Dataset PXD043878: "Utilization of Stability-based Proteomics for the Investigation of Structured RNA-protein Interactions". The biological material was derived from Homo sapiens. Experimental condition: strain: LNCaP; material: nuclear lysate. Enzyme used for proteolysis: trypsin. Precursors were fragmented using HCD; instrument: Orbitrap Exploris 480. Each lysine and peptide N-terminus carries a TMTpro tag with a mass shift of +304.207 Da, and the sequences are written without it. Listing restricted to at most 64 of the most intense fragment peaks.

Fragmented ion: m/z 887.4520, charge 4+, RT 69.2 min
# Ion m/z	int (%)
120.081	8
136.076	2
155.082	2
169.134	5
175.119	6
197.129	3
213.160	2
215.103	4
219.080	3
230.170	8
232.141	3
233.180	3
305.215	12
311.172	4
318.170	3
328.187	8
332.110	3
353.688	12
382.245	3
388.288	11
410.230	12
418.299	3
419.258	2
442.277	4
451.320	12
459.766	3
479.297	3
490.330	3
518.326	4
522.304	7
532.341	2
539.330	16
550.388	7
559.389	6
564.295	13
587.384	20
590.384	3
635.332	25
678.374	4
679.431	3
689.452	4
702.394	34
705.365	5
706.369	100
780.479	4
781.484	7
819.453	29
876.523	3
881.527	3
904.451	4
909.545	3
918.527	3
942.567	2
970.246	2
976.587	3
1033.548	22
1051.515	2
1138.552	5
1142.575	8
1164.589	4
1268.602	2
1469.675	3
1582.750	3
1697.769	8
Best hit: SGDAAIVDMVPGKPMCVESFSDYPPLGR
Certainty: almost certain, 99%
Calculated monoisotopic mass: 3545.7854 Da
Error: -1.8 ppm
Matched intensity: 72%
Bonds covered: 18 of 27
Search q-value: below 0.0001
Labelled peaks:
  120.081 Imm-F
  136.076 Imm-Y
  155.082 int. PG
  169.134 int. VP-CO
  175.119 y1
  197.129 int. VP
  213.160 int. IV
  215.103 int. VD
  232.141 y2
  305.215 tag ion
  328.187 int. IVD
  332.110 int. PMC
  442.277 y4
  490.330 int. GK
  522.304 y5-NH3
  539.330 y5
  564.295 b3
  587.384 int. PGK
  635.332 b4
  678.374 a5
  702.394 y6
  706.369 b5
  819.453 b6
  904.451 y8
  918.527 b7
  1033.548 b8
  1051.515 y9
  1138.552 y10
  1142.575 y18 2+
  1164.589 b9
  1469.675 y13
  1697.769 y15